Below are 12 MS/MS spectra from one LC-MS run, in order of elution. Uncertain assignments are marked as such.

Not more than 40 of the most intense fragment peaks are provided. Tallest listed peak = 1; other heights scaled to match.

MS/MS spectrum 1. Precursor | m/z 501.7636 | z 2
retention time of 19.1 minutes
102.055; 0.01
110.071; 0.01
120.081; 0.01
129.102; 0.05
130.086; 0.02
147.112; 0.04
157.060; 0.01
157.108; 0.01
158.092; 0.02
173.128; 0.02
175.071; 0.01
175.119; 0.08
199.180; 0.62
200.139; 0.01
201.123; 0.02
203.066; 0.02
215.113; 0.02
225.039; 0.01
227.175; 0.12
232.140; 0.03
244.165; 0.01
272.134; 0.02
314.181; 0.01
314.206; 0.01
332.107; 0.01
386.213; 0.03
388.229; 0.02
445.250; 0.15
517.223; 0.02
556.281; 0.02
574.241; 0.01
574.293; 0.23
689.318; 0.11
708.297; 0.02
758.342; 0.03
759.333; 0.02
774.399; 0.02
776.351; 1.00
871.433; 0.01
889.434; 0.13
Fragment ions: y1 +R 175.119 | y2 +G 232.140 | y4 +GV 388.229 | y5 +G 445.250 | y6 +E 574.293 | y7 +D 689.318 | y8 +S 776.351 | y9 +I 889.434 | b2 +II 227.175 | b3 +S 314.206 | y1-H2O 157.108 | y1-NH3 158.092 | y2-NH3 215.113 | y3-NH3 314.181 | y6-H2O 556.281 | y8-H2O 758.342 | y9-H2O 871.433 | a2 199.180 | IS-CO internal 173.128 | SD-CO internal 175.071 | IS internal 201.123 | SD internal 203.066 | SDE internal 332.107 | immonium E 102.055
Putative peptide: IISDEGGVGR (prob. 99%)

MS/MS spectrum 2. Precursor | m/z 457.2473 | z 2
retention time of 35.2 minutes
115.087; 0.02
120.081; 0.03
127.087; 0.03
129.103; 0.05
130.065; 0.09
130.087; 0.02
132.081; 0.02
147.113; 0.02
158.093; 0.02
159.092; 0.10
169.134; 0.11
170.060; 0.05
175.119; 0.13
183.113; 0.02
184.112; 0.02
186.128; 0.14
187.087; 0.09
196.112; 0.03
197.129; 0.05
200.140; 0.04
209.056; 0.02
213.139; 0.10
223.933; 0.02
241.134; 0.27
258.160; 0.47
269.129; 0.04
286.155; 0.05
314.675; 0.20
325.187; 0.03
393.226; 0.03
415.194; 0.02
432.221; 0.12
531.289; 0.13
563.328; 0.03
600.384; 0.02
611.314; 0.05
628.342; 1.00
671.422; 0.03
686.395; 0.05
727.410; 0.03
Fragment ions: y1 +R 175.119 | y3 +QE 432.221 | y4 +V 531.289 | y5 +P 628.342 | y5^2 314.675 | y6 +V 727.410 | b2 +WV 286.155 | y1-NH3 158.093 | y3-NH3 415.194 | y5-NH3 611.314 | a2 258.160 | VP-CO internal 169.134 | VP internal 197.129 | PVQ internal 325.187 | immonium W 159.092
Putative peptide: WVPVQER (prob. 99%)

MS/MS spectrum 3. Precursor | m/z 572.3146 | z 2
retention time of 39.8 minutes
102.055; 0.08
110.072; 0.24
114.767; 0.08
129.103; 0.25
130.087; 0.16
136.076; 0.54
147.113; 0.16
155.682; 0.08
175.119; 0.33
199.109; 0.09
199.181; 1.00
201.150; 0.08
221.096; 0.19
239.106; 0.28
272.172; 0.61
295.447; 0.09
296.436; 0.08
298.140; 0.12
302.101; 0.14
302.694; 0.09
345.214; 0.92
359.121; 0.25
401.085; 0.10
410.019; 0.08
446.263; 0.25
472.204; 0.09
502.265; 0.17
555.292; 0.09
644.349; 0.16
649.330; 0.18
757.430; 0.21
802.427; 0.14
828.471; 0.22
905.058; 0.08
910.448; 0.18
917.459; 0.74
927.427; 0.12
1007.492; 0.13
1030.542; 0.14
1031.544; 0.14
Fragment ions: y1 +K 147.113 | y3 +PT 345.214 | y4 +T 446.263 | y7 +NEL 802.427 | y8 +D 917.459 | y9 +I 1030.542 | y1-H2O 129.103 | y1-NH3 130.087 | a2 199.181 | DNE internal 359.121 | IDNE internal 472.204 | immonium E 102.055 | y9 isotope 1031.544
Putative peptide: IIDNELTPTK (prob. 99%)

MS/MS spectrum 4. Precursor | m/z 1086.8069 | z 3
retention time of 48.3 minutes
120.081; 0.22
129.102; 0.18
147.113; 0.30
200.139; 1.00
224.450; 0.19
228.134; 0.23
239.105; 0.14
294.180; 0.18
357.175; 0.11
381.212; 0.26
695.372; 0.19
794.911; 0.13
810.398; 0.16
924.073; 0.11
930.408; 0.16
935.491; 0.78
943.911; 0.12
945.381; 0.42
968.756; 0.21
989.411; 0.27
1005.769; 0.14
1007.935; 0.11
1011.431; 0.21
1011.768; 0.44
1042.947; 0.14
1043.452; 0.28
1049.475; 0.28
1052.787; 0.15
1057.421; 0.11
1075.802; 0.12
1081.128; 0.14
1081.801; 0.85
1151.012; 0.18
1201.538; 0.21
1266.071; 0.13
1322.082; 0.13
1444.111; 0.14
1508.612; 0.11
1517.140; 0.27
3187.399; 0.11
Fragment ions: y1 +K 147.113 | y2 +F 294.180 | y3 +S 381.212 | y6 +SNL 695.372 | y7 +D 810.398 | y18^2 1042.947 | b2 +NI 228.134 | b3 +E 357.175 | y1-H2O 129.102 | a2 200.139 | precursor-NH3^3 1081.128 | immonium F 120.081 | y18^2 isotope 1043.452
Putative peptide: NIEDEQETSKAENNETERESDDSNLSFK (prob. 90%)
Protein: NAD(P)H-quinone oxidoreductase subunit S, chloroplastic (ndhS, Q9T0A4) | Location: 78-105

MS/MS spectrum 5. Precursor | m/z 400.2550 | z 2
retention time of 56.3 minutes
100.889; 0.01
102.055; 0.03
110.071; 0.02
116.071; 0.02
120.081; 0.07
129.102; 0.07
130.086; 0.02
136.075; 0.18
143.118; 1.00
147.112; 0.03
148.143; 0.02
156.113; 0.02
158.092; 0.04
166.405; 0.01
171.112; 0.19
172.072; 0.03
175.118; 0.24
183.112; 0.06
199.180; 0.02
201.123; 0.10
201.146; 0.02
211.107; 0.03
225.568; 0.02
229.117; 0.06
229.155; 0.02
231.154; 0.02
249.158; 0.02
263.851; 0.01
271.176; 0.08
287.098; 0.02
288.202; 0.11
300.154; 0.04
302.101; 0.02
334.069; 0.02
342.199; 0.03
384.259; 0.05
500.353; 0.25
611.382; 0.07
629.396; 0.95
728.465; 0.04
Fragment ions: y1 +R 175.118 | y2 +L 288.202 | y4 +VL 500.353 | y5 +E 629.396 | y6 +V 728.465 | b2 +AV 171.112 | b3 +E 300.154 | y1-NH3 158.092 | y2-NH3 271.176 | y3-NH3 384.259 | y5-H2O 611.382 | a2 143.118 | VE-CO internal 201.123 | VE-H2O internal 211.107 | VE internal 229.117 | EVL internal 342.199 | immonium E 102.055
Putative peptide: AVEVLLR (prob. 99%)

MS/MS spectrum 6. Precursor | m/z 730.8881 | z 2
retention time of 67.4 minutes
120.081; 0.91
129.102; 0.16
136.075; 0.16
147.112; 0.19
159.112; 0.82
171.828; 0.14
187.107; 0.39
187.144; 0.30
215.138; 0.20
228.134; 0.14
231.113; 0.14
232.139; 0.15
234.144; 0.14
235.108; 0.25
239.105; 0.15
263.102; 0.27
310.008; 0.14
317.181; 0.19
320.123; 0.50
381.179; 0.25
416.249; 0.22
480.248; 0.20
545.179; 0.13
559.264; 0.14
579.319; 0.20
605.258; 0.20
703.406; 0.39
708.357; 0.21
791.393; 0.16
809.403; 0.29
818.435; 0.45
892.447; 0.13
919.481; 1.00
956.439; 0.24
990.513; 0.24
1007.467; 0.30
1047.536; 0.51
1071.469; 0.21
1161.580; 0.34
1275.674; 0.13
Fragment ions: y2 +GR 232.139 | y7 703.406 | y8 +D 818.435 | y9 +T 919.481 | y10 +A 990.513 | y11 +G 1047.536 | y12 +N 1161.580 | b2 +SV 187.107 | a2 159.112
Putative peptide: SVLNGATDSVSVVGR (prob. 99%)

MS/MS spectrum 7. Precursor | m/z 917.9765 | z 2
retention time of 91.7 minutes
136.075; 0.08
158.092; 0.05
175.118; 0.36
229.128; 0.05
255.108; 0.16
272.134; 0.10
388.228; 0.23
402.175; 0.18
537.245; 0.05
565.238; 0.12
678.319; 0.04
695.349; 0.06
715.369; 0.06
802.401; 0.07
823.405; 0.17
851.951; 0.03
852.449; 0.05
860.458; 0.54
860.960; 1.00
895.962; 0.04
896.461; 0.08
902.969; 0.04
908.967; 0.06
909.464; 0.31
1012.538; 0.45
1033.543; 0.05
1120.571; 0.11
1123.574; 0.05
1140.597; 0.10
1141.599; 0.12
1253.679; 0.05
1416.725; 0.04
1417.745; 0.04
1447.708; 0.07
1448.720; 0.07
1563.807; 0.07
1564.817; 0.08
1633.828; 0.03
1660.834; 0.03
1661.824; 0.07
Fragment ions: y1 +R 175.118 | y4 +AAA 388.228 | y7 +PTE 715.369 | y8 +S 802.401 | y10 +PL 1012.538 | y11 +Q 1140.597 | y12 +I 1253.679 | y14 +FY 1563.807 | y15^2 +R 860.458 | b2 +DR 272.134 | b5 +FYI 695.349 | b6 +Q 823.405 | b8 +PL 1033.543 | b9 +S 1120.571 | b12 +PTE 1447.708 | b15 +AAA 1660.834 | y1-NH3 158.092 | y2-NH3 229.128 | y11-NH3 1123.574 | y15-NH3^2 851.951 | b2-NH3 255.108 | b3-NH3 402.175 | b4-NH3 565.238 | b5-NH3 678.319 | precursor-H2O^2 908.967 | precursor-NH3^2 909.464 | immonium Y 136.075 | y15-NH3^2 isotope 852.449 | y15^2 isotope 860.960 | y11 isotope 1141.599 | b12 isotope 1448.720 | y14 isotope 1564.817
Putative peptide: DRFYIQPLSPTEAAAR (prob. 99%)

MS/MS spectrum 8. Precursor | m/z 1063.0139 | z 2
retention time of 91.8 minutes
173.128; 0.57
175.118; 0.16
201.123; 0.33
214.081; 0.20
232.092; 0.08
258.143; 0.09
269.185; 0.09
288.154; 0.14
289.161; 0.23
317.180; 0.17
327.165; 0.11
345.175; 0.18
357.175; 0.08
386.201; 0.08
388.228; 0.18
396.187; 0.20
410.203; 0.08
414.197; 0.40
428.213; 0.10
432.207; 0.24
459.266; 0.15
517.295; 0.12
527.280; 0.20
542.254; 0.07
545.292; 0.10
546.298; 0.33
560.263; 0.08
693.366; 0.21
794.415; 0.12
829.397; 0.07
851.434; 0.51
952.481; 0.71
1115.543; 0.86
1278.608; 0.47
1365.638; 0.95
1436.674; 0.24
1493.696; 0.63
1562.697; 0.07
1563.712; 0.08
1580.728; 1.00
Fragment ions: y1 +R 175.118 | y2 +N 289.161 | y3 +V 388.228 | y4 +A 459.266 | y5 +S 546.298 | y6 +F 693.366 | y7 +T 794.415 | y8 +G 851.434 | y9 +T 952.481 | y10 +Y 1115.543 | y11 +Y 1278.608 | y12 +S 1365.638 | y13 +A 1436.674 | y14 +G 1493.696 | y15 +S 1580.728 | b2 +TV 201.123 | b3 +S 288.154 | b5 +SG 432.207 | b6 +I 545.292 | y15-NH3 1563.712 | b4-H2O 357.175 | b5-H2O 414.197 | b6-H2O 527.280 | b10-H2O 829.397 | a2 173.128 | a6 517.295 | SSG-H2O internal 214.081 | SSG internal 232.092 | SGI internal 258.143 | SSGI internal 345.175
Putative peptide: TVSSGISGASYYTGTFSAVNR (prob. 99%)

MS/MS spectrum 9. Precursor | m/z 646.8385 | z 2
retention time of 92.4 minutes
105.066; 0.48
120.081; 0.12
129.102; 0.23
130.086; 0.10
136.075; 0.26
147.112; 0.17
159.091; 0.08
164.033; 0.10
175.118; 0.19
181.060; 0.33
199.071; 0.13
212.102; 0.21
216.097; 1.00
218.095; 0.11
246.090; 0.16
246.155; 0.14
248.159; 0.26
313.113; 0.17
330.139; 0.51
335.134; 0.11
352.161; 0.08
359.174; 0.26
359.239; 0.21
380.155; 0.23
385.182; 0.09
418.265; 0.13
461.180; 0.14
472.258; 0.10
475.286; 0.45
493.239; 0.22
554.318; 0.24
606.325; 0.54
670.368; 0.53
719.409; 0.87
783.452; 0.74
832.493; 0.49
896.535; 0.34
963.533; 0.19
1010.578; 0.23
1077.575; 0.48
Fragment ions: y1 +K 147.112 | y2 +T 248.159 | y4 +GL 418.265 | y5 +G 475.286 | y6 +M 606.325 | y7 +L 719.409 | y8 +I 832.493 | y9 +M 963.533 | y10 +N 1077.575 | b2 +SQ 216.097 | b3 +N 330.139 | b4 +M 461.180 | y1-H2O 129.102 | y1-NH3 130.086 | b2-NH3 199.071 | b3-NH3 313.113 | NM-CO internal 218.095 | NM internal 246.090 | NMI internal 359.174 | NMIL internal 472.258
Putative peptide: SQNMILMGGLTK (prob. 99%)
Protein: NAD(P)H-quinone oxidoreductase subunit 5, chloroplastic (ndhF, P56752) | Location: 378-389

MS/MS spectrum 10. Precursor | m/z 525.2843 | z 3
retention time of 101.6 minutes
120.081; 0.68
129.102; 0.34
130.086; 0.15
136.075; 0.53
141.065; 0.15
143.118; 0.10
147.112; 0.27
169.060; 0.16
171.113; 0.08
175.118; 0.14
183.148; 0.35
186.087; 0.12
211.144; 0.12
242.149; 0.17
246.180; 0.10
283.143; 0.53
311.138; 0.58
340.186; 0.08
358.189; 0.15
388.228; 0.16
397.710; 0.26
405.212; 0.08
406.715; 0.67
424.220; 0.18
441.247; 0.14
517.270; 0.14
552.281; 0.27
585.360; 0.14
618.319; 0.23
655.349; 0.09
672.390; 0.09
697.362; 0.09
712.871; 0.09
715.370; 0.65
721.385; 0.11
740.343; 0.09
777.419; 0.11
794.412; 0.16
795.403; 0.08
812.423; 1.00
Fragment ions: y1 +R 175.118 | y4 +AAA 388.228 | y5 +E 517.270 | y6 +T 618.319 | y7 +P 715.370 | y7^2 358.189 | y8 +P 812.423 | y8^2 406.715 | b2 +FY 311.138 | b3 +L 424.220 | b4 +Q 552.281 | y7-H2O 697.362 | y8-H2O 794.412 | y8-NH3 795.403 | y8-H2O^2 397.710 | a2 283.143 | PL-CO internal 183.148 | PL internal 211.144 | LQ internal 242.149 | YLQ internal 405.212 | immonium F 120.081 | immonium Y 136.075
Putative peptide: FYLQPLPPTEAAAR (prob. 99%)

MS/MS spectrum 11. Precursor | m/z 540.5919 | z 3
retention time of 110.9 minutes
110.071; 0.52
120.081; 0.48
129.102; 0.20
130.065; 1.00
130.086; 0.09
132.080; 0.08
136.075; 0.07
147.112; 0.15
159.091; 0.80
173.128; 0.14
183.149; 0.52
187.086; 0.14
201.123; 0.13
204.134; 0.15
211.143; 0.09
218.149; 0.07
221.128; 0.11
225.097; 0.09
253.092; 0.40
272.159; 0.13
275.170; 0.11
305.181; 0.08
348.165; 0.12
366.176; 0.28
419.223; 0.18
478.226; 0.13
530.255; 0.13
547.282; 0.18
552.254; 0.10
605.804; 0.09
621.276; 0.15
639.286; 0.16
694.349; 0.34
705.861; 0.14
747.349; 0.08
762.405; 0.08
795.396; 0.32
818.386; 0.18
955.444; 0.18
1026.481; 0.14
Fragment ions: y1 +K 147.112 | y2 +A 218.149 | y3 +S 305.181 | y4 +N 419.223 | y5 +Q 547.282 | y6 +F 694.349 | y7 +T 795.396 | b2 +HD 253.092 | b3 +I 366.176 | b4 +W 552.254 | b5 +S 639.286 | y1-H2O 129.102 | y1-NH3 130.086 | y2-NH3 201.123 | y5-NH3 530.255 | b3-H2O 348.165 | b5-H2O 621.276 | a2 225.097 | immonium H 110.071 | immonium F 120.081 | immonium W 159.091
Putative peptide: HDIWSWTFQNSAK (prob. 99%)

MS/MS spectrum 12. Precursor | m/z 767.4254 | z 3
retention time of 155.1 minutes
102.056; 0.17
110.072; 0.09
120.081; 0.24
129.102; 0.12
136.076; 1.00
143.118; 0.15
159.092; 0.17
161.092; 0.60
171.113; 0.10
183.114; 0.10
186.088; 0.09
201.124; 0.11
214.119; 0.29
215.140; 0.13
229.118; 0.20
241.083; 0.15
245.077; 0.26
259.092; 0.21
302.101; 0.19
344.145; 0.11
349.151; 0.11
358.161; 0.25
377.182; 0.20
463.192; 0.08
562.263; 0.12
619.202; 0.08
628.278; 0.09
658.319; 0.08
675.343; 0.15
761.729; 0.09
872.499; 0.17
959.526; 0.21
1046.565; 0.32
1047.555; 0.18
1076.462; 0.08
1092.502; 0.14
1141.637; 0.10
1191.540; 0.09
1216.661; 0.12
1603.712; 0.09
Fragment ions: y9 872.499 | y10 +S 959.526 | y11 +S 1046.565 | y13 +GI 1216.661 | b11 1141.637 | a1 102.056 | a2 215.140
Putative peptide: ELALKEGLMVGISSGANTVAAIR (prob. 60%)

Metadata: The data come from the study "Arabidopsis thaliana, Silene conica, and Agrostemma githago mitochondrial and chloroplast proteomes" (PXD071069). Recorded for this sample: organism: Arabidopsis thaliana; strain: Col-0; material: purified chloroplasts from rosette leaves; time: about 9 weeks after sowing; medium: potting mix, short day (10 h light); extract: PreOmics iST lysis, S-trap tryptic digest. Protein digestion was performed with trypsin. Mass spectrometer Q Exactive HF, fragmentation HCD.